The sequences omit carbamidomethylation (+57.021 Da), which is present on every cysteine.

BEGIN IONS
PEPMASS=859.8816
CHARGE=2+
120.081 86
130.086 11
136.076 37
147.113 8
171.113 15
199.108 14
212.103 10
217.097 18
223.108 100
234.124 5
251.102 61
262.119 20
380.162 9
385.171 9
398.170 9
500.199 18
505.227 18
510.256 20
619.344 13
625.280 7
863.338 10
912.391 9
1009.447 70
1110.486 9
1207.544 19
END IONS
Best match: SYFNPTPGETDAYEK (99%)
Molecular formula: C77H107N17O28 | Precursor mass error: +0.9 ppm | Matched intensity: 93% | Backbone bonds with an ion: 9 of 14 | Precursor neutral mass: 1717.749 Da | Order not shown by the fragments: S1-Y2, G8-T10, A12-E14
Peak labels: y1+ +K (147.113); y4+ +AYE (510.256); y5+ +D (625.280); y8+ +GET (912.391); y9+ +P (1009.447); y9++ (505.227); y10+ +T (1110.486); y11+ +P (1207.544); b2+ +SY (251.102); b3+ +F (398.170); y1-NH3+ (130.086); b3-H2O+ (380.162); a2+ (223.108); PT-CO internal (171.113); PT internal (199.108); NP internal (212.103); FN-CO internal (234.124); FN internal (262.119); TPGE internal (385.171); PGETD internal (500.199); imm. F (120.081); imm. Y (136.076)

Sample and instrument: The sample is from Rattus norvegicus. Sample conditions: method: nanoLC-MS/MS, data-dependent acquisition, label-free. The protease here was trypsin.